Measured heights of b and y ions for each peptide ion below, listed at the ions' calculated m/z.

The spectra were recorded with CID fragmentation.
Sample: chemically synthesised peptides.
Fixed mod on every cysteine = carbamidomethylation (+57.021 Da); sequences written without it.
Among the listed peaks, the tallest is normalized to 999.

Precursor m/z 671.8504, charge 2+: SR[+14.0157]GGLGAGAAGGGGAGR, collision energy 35
232.140;20 <y2>
258.156;110 <b2>
303.178;20 <y3>
315.178;30 <b3>
337.172;20 <y9 2+>
360.199;50 <y4>
365.683;10 <y10 2+>
371.204;30 <b9 2+>
372.199;30 <b4>
401.202;10 <y11 2+>
406.722;10 <b10 2+>
417.220;80 <y5>
429.712;20 <y12 2+>
435.233;20 <b11 2+>
463.744;10 <b12 2+>
474.242;120 <y6>
485.283;90 <b5>
486.254;40 <y13 2+>
492.254;30 <b13 2+>
514.765;40 <y14 2+>
520.765;40 <b14 2+>
531.263;330 <y7>
542.305;110 <b6>
543.276;60 <y15 2+>
556.284;30 <b15 2+>
584.794;50 <b16 2+>
602.300;350 <y8>
613.342;180 <b7>
628.334;80 <y16 2+>
730.359;619 <y10>
741.400;210 <b9>
801.396;250 <y11>
812.437;300 <b10>
858.418;729 <y12>
869.459;180 <b11>
926.480;130 <b12>
971.502;110 <y13>
983.502;120 <b13>
1028.523;270 <y14>
1040.523;140 <b14>
1085.545;999 <y15>
1111.560;160 <b15>
1168.582;220 <b16>

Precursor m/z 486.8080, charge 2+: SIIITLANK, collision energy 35
201.123;300 <b2>
261.156;50 <y2>
273.666;70 <y5 2+>
314.207;230 <b3>
332.193;80 <y3>
386.750;240 <y7 2+>
427.292;170 <b4>
445.277;110 <y4>
528.339;80 <b5>
546.325;260 <y5>
641.423;50 <b6>
659.409;390 <y6>
712.460;40 <b7>
772.493;999 <y7>
826.503;10 <b8>

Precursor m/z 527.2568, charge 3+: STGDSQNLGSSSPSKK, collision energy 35
189.087;50 <b2>
361.135;20 <b4>
389.209;20 <y8 2+>
459.293;20 <y4>
502.772;20 <y10 2+>
566.801;10 <y11 2+>
610.318;120 <y12 2+>
633.357;10 <y6>
667.831;50 <y13 2+>
696.342;999 <y14 2+>
720.389;20 <y7>
746.866;20 <y15 2+>
777.410;60 <y8>

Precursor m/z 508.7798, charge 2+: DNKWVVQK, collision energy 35
147.113;20 <y1>
230.077;30 <b2>
275.171;80 <y2>
322.164;20 <b5 2+>
358.172;50 <b3>
374.240;150 <y3>
394.245;150 <y6 2+>
451.266;999 <y7 2+>
473.308;200 <y4>
544.251;60 <b4>
643.320;90 <b5>
659.388;639 <y5>
742.388;100 <b6>
787.482;110 <y6>
870.447;90 <b7>

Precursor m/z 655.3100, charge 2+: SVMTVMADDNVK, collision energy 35
246.181;20 <y2>
318.148;40 <b3>
331.161;10 <y6 2+>
360.224;30 <y3>
419.196;70 <b4>
475.251;90 <y4>
496.740;20 <y9 2+>
518.264;190 <b5>
562.260;350 <y10 2+>
590.278;240 <y5>
611.794;40 <y11 2+>
649.305;30 <b6>
661.315;250 <y6>
720.342;80 <b7>
792.356;999 <y7>
835.369;50 <b8>
891.424;170 <y8>
950.396;30 <b9>
992.472;170 <y9>
1064.439;20 <b10>
1123.512;140 <y10>
1163.507;120 <b11>

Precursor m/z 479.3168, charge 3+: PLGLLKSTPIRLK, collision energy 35
211.144;60 <b2>
268.166;20 <b3>
311.718;10 <b6 2+>
313.721;130 <y5 2+>
355.234;20 <b7 2+>
364.245;40 <y6 2+>
381.250;70 <b4>
405.758;50 <b8 2+>
407.761;70 <y7 2+>
416.298;20 <y3>
454.284;10 <b9 2+>
471.808;20 <y8 2+>
494.334;80 <b5>
528.350;60 <y9 2+>
529.382;20 <y4>
584.892;30 <y10 2+>
613.403;999 <y11 2+>
622.429;50 <b6>
626.435;190 <y5>
645.419;30 <b12 2+>
669.945;290 <y12 2+>
727.482;30 <y6>
810.508;20 <b8>
814.515;40 <y7>